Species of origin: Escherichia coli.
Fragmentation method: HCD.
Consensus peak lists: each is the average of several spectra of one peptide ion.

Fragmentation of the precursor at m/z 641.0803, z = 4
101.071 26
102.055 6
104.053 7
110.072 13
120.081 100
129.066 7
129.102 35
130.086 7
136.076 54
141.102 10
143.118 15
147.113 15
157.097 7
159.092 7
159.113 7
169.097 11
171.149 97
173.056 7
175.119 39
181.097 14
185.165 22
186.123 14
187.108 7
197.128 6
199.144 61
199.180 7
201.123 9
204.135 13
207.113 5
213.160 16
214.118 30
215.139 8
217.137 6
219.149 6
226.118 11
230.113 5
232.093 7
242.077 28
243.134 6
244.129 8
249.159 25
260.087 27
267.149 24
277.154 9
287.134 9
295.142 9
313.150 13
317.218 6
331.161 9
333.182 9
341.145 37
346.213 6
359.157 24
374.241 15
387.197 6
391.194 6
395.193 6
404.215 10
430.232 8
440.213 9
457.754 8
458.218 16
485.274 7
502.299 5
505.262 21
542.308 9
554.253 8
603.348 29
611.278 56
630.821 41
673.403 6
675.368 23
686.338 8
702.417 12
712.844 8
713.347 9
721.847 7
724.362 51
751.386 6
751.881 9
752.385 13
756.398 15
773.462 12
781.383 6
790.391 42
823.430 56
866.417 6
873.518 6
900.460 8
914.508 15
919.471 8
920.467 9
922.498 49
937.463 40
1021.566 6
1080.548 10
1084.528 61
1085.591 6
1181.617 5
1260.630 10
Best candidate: LYN[+0.9840]LKDHNEQVSFAQAVTQGLGK (prob. 50%); alternatively LYNLKDHN[+0.9840]EQVSFAQAVTQGLGK (prob. 50%)
The peaks do not settle the modification site.
From protein: Threonine synthase (thrC, P00934)
Protein positions: 3-25
Assignments, taking the likeliest candidate: immonium Q = 101.071 | immonium E = 102.055 | immonium H = 110.072 | immonium F = 120.081 | y1-H2O = 129.102 | y1-NH3 = 130.086 | immonium Y = 136.076 | y1 = 147.113 | y3^2+ = 159.113 | y2-H2O = 186.123 | y2-NH3 = 187.108 | y2 = 204.135 | y5-NH3^2+ = 243.134 | a2 = 249.159 | b2 = 277.154 | int. TQG = 287.134 | y3 = 317.218 | y4 = 374.241 | y5-NH3 = 485.274 | y5 = 502.299 | b4 = 505.262 | y6 = 603.348 | y7 = 702.417 | b12-H2O^2+ = 712.844 | b12-NH3^2+ = 713.347 | b12^2+ = 721.847 | y8 = 773.462